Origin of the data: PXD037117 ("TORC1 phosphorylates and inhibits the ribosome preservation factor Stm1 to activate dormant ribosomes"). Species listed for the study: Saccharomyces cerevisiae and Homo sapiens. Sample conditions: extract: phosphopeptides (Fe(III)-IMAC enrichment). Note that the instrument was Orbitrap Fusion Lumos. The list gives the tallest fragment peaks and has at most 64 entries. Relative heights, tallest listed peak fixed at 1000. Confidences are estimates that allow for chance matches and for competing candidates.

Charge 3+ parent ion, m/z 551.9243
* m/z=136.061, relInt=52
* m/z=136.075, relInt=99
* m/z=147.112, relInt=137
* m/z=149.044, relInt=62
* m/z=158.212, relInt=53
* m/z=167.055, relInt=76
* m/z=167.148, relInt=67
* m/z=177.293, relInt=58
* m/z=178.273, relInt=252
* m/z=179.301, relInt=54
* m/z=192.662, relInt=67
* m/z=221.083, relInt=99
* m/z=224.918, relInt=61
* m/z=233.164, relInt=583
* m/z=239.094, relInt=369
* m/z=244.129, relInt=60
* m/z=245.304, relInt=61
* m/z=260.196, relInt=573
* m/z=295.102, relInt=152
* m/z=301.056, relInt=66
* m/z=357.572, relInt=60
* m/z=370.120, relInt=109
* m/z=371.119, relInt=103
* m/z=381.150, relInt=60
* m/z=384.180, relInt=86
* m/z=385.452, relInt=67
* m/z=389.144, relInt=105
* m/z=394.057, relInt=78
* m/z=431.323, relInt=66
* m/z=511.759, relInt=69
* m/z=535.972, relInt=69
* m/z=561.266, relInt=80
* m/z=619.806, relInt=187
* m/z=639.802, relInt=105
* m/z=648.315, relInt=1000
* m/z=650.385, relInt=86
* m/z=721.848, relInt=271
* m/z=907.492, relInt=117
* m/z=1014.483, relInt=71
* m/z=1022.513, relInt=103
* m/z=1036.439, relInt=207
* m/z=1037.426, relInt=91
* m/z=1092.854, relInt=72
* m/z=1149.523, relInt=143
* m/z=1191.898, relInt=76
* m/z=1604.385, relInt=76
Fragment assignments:
ion	m/z
y1+	147.11
a2+	233.16
internal KD	244.13
y2+	260.20
y8++	511.76
y10-H3PO4++	619.81
y11-H3PO4++	648.32
y5+	650.39
y12-H3PO4++	721.85
y7+	907.49
y8+	1022.51
Candidate: LFGS(+79.97)FDEQFKDLK
How sure: very strong, 99%
Modifications: phosphorylation on S4
Elemental formula: C74H109N16O25P
Calculated mass: 1652.7487 Da
Precursor error: +1.4 ppm
Backbone bonds with an ion: 5 of 12
Measured neutral mass: 1652.751 Da